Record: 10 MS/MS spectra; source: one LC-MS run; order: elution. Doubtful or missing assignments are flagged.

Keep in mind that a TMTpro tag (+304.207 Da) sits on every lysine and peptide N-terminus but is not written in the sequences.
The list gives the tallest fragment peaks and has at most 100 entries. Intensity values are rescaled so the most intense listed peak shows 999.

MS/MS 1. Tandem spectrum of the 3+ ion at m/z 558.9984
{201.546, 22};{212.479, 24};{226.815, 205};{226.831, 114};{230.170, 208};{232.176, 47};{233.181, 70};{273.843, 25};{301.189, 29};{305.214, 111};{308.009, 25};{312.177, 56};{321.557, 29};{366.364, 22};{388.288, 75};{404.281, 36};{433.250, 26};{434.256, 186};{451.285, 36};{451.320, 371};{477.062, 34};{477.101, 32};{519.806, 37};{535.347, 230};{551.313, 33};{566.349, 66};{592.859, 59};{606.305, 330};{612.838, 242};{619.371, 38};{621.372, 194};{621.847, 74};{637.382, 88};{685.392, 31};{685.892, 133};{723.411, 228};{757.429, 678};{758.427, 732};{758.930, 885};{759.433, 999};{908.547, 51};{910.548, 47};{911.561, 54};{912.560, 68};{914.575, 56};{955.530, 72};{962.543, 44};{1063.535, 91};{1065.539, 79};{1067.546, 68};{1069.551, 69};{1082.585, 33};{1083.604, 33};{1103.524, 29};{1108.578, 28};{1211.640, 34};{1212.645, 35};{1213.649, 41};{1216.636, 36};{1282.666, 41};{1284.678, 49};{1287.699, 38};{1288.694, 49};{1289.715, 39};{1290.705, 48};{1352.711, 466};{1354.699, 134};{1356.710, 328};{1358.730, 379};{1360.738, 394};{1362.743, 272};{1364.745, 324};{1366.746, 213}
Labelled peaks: {"y1": 451.320, "y2": 566.349, "y3": 637.382, "y4++": 535.347, "y5++": 592.859, "y6++": 621.372, "b1": 434.256, "b3": 606.305, "b4++": 519.806, "b6++": 612.838, "y3-H2O": 619.371, "cleaved tag": 305.214}
Top candidate: EGDKADK
Conf.: 98%
Other contenders: none close
Precursor error: -2.2 ppm
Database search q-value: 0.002
Organism: Bdellovibrio bacteriovorus
Residues the ladder does not order: none

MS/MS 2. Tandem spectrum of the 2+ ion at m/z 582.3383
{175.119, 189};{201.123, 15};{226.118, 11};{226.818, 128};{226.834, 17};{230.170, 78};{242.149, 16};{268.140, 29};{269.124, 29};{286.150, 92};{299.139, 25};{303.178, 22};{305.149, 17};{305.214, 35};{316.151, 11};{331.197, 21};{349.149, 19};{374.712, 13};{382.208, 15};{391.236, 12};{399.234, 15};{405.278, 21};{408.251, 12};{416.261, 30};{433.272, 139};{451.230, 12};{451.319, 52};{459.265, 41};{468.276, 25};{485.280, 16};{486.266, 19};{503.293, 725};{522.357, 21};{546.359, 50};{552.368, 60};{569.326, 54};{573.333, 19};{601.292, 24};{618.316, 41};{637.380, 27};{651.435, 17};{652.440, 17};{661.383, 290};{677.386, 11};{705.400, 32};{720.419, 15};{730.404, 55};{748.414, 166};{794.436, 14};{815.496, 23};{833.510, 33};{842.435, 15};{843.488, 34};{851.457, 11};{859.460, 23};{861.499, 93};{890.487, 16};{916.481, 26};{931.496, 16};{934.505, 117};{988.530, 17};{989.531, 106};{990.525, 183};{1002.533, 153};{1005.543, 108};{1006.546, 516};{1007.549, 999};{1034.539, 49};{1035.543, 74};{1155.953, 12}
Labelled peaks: {"y1": 175.119, "y2": 303.178, "y3": 416.261, "y4": 503.293, "y5": 618.316, "b1": 433.272, "b2": 546.359, "b3": 661.383, "b4": 748.414, "b5": 861.499, "y2-NH3": 286.150, "y3-NH3": 399.234, "y4-H2O": 485.280, "y4-NH3": 486.266, "y5-NH3": 601.292, "b4-H2O": 730.404, "b5-H2O": 843.488, "a1": 405.278, "a4": 720.419, "precursor-H2O++": 573.333, "IDS internal": 316.151, "cleaved tag": 305.214}
Top candidate: QIDSLQR
Conf.: 95%
Other contenders: none close
Precursor error: -0.9 ppm
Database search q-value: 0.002
Organism: Bdellovibrio bacteriovorus
Residues the ladder does not order: none

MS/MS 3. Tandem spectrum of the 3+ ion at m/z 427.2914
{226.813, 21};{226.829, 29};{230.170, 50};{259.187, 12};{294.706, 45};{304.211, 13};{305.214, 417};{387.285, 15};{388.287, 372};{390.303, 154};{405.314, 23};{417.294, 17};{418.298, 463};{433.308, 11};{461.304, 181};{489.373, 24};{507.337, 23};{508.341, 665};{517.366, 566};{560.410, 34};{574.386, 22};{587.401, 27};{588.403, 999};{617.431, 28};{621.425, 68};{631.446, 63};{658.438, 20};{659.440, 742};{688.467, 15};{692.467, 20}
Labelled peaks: {"y2": 508.341, "y3": 621.425, "y4": 692.467, "b1": 418.298, "b2": 517.366, "b3": 588.403, "b4": 659.440, "a1": 390.303, "a2": 489.373, "a3": 560.410, "a4": 631.446, "AIK internal": 617.431, "AAIK internal": 688.467, "cleaved tag": 305.214}
Top candidate: IVAAIKG
Conf.: 85%
Other contenders: something else, probability 15%
Precursor error: +0.2 ppm
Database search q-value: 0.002
Organism: Bdellovibrio bacteriovorus
Residues the ladder does not order: K6-G7

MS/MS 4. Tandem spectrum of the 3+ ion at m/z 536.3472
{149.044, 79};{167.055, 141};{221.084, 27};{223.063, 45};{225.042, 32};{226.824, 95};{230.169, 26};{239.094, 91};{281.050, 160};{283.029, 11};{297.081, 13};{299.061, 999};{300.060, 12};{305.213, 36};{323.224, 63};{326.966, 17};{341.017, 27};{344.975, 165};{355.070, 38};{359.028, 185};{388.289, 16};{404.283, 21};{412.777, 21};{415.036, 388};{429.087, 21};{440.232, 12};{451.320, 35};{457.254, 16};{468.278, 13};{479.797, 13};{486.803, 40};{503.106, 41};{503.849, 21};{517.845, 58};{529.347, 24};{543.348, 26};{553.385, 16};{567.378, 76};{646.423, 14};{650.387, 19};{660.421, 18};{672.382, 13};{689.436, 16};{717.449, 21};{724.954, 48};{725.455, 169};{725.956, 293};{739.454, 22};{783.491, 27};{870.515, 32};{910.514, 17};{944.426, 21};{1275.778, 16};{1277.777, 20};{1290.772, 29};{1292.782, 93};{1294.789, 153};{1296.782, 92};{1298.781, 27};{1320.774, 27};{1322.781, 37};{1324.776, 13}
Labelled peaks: {"y6": 783.491, "y7": 870.515, "b2++": 412.777, "b4++": 517.845, "b5++": 567.378, "b6++": 660.421, "y3-NH3": 457.254, "cleaved tag": 305.213}
Top candidate: KSPLVWIR
Conf.: 80%
Other contenders: something else, probability 20%

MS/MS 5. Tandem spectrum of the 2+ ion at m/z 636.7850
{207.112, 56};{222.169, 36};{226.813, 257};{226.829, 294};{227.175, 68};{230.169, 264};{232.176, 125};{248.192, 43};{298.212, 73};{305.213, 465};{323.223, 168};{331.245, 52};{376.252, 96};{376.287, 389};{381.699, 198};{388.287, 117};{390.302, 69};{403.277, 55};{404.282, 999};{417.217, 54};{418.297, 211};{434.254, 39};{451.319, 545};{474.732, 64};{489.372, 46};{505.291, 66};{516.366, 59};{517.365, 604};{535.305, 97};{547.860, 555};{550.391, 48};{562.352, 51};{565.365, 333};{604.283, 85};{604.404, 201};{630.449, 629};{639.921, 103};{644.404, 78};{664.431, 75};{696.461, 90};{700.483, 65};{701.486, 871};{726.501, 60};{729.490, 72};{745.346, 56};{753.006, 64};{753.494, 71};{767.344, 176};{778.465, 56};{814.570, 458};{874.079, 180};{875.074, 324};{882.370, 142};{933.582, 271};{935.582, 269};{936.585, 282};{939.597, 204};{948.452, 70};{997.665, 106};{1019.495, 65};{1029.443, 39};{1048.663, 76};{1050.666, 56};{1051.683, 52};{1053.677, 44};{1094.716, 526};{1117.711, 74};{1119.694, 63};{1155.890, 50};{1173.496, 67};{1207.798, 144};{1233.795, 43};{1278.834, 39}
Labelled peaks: nothing assigned
Top candidate: not identified
Seems to contain ions of: VILALPNKK/3 at m/z 636.77, with y1 451.319, b2 517.365, b3 630.449, b4 701.486, b5 814.570, y3 997.665, y4 1094.716, y5 1207.798, y6 1278.834

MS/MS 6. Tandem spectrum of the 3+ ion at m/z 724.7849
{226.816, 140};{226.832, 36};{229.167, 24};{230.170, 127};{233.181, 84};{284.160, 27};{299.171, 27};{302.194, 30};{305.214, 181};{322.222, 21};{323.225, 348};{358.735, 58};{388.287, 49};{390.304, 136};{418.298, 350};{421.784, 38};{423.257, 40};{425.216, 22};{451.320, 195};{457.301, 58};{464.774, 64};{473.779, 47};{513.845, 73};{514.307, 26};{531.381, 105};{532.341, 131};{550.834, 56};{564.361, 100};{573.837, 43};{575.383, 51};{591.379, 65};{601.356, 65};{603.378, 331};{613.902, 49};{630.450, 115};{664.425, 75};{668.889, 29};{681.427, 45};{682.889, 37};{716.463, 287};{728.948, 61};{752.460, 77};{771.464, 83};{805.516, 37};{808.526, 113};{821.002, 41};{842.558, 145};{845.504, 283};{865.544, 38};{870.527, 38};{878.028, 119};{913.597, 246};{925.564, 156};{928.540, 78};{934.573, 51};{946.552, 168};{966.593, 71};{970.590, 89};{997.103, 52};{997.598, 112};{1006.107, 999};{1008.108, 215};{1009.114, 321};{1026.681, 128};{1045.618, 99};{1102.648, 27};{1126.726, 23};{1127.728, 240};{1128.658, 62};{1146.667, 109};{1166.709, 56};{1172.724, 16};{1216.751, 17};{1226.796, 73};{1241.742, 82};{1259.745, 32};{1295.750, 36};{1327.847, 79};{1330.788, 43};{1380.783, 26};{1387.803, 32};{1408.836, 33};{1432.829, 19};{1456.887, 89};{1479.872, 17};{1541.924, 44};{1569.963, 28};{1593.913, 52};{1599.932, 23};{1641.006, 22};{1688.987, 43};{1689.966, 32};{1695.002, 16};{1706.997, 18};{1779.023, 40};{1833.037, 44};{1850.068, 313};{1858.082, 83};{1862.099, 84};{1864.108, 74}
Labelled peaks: nothing assigned
Top candidate: unknown

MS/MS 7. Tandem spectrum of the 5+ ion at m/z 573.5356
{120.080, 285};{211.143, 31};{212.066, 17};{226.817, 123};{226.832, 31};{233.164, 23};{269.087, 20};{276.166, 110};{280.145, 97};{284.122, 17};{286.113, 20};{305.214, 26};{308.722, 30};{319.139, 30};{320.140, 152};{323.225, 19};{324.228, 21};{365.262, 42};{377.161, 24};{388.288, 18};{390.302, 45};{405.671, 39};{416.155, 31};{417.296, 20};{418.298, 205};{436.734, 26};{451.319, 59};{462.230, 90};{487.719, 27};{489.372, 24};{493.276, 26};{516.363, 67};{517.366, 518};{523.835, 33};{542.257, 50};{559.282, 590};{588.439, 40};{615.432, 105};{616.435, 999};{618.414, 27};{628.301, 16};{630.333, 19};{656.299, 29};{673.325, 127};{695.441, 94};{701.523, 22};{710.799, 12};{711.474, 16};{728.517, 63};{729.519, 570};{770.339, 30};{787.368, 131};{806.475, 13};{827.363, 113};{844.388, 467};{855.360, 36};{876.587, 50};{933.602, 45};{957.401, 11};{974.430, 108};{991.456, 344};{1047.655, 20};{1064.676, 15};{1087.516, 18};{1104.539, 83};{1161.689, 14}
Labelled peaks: nothing assigned
Top candidate: no confident match
Seems to contain ions of: LVVLFGNNPGETR/3 at m/z 574.00, with y2 276.166, y4 462.230, b2 517.366, y5 559.282, b3 616.435, y6 673.325, b4 729.519, y7 787.368, y8 844.388, b5 876.587, y9 991.456, b7 1047.655, y10 1104.539, b8 1161.689

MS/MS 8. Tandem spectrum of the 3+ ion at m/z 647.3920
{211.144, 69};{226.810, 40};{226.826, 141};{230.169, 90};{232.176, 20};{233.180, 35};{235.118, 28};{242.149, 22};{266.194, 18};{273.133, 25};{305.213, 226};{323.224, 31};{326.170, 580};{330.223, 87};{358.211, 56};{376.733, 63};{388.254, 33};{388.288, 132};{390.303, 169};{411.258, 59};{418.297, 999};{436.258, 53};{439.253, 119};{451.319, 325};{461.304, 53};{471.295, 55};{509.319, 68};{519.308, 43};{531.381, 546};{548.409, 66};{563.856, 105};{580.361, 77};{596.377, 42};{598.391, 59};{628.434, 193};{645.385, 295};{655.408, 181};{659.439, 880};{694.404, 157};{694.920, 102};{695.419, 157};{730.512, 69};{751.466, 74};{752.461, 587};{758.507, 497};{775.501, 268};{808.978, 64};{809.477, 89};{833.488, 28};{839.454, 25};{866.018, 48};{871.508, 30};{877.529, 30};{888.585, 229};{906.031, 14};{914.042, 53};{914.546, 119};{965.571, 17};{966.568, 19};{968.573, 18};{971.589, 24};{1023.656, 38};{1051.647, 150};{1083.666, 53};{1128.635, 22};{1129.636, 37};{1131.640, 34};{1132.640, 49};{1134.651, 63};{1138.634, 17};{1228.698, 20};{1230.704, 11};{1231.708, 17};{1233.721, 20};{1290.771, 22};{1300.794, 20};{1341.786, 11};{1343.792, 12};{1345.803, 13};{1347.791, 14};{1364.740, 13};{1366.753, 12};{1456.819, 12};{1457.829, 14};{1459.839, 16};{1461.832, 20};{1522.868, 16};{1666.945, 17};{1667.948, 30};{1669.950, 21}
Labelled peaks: {"y1": 451.319, "y2": 598.391, "y3": 655.408, "y4": 752.461, "y4++": 376.733, "y10": 1522.868, "b1": 418.297, "b3": 628.434, "b4": 775.501, "b5": 888.585, "b6": 1051.647, "a1": 390.303, "a6": 1023.656, "PLF internal": 358.211, "PLFL internal": 471.295, "cleaved tag": 305.213}
Top candidate: IPLFLYHPGFK
Conf.: 95%
Other contenders: none close
Precursor error: -2.0 ppm
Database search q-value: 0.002
Organism: Bdellovibrio bacteriovorus
Residues the ladder does not order: P2-L3

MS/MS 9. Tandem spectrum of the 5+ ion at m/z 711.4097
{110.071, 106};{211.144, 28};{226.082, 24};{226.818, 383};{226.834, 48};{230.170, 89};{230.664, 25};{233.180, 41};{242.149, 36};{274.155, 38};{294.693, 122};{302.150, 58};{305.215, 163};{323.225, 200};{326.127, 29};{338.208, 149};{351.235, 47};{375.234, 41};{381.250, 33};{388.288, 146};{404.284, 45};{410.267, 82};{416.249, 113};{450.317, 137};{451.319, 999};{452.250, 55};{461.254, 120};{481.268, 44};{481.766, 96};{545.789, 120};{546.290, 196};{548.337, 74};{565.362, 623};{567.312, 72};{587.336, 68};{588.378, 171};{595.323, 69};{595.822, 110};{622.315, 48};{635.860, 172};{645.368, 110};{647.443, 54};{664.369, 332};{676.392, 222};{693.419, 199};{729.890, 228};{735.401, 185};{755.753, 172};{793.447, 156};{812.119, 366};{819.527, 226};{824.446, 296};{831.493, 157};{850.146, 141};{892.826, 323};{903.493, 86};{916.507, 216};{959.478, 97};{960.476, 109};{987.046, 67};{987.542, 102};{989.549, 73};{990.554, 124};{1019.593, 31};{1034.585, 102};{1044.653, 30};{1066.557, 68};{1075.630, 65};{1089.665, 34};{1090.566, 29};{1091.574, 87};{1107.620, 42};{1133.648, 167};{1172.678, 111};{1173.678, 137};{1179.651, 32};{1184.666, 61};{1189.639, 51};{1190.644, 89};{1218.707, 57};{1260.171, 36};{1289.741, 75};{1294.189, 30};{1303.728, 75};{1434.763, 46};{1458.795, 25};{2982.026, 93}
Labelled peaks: nothing assigned
Top candidate: unassigned

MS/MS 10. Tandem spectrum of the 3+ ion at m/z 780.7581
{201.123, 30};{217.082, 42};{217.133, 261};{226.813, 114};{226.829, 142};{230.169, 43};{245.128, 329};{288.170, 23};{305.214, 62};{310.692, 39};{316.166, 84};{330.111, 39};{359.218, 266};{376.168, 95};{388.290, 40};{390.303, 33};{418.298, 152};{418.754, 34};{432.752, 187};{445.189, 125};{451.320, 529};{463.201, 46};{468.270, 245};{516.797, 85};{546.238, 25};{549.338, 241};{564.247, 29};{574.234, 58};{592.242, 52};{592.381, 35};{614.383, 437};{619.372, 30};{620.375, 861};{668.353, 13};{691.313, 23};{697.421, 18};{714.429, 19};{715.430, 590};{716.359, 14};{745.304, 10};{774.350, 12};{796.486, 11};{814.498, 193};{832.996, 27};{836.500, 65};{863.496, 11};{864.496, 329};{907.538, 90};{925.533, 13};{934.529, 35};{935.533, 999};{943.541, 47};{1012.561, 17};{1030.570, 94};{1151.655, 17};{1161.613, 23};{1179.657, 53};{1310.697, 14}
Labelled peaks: {"y1": 451.320, "y2": 614.383, "y3": 715.430, "y4": 814.498, "y5": 943.541, "y6": 1030.570, "y7": 1161.613, "b1": 418.298, "b2": 549.338, "b3": 620.375, "b5": 864.496, "b6": 935.533, "b8": 1179.657, "b9": 1310.697, "y3-H2O": 697.421, "y4-H2O": 796.486, "y5-H2O": 925.533, "y6-H2O": 1012.561, "a1": 390.303, "a3": 592.381, "a5": 836.500, "a6": 907.538, "a8": 1151.655, "VT internal": 201.123, "SE internal": 217.082, "PF-CO internal": 217.133, "PF internal": 245.128, "APF internal": 316.166, "PFM internal": 376.168, "PFMS internal": 463.201, "PFMSE internal": 592.242, "PFMSEV internal": 691.313, "cleaved tag": 305.214}
Top candidate: LMAPFAPFMSEVTYK
Conf.: 99%
Other contenders: none close
Precursor error: -1.3 ppm
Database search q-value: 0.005
Organism: Bdellovibrio bacteriovorus
Residues the ladder does not order: P4-F5, P7-F8

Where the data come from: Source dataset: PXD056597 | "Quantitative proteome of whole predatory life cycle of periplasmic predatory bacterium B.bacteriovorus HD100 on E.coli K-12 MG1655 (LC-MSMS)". Sampled organism(s): Bdellovibrio bacteriovorus HD100. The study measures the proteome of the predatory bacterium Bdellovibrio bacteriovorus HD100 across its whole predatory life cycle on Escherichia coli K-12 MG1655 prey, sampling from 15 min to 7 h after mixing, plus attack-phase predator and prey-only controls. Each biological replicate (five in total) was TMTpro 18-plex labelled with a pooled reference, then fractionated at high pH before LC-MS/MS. The sample: strain: HD100 and K-12 MG1655; material: cell pellet; genotype: wild type; medium: Ca/HEPES buffer. The protein sample was treated with trypsin for digestion. The peptides were measured on Orbitrap Fusion Lumos.